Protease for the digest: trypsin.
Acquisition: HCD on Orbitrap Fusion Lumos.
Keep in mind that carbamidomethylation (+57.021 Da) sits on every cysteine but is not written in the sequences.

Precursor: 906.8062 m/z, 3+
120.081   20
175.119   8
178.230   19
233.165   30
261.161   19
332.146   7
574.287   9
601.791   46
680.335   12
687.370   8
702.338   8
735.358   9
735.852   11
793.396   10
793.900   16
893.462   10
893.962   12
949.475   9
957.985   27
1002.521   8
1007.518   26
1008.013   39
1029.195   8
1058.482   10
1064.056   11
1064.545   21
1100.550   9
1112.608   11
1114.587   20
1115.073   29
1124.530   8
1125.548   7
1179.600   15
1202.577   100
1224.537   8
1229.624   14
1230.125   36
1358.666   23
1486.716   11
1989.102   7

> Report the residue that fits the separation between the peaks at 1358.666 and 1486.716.
Subtraction gives 128.050, which matches the residue mass of glutamine (Q) (128.059).

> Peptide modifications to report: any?
No modifications to list.

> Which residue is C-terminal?
R, that is, arginine.

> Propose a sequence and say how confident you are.
LFTETLVESLVQGVPFQQHQFDR
Estimated confidence: high
Alternatives: none

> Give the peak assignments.
F immonium 120.081, y(1) 175.119, a(2) 233.165, b(2) 261.161, internal TET 332.146, b(5)-H2O 574.287, y(9) 2+ 601.791, b(6)-H2O 687.370, y(5) 702.338, y(12)-NH3 2+ 735.358, y(13) 2+ 793.396, y(13) 2+ iso1 793.900, y(15) 2+ 893.462, y(15) 2+ iso1 893.962, y(16)-NH3 2+ 949.475, y(16) 2+ 957.985, b(9)-H2O 1002.521, y(17) 2+ 1007.518, y(17) 2+ iso1 1008.013, y(18) 2+ 1064.056, y(19) 2+ 1114.587, y(9) 1202.577, y(21) 2+ 1229.624, y(21) 2+ iso1 1230.125, y(11) 1358.666, y(12) 1486.716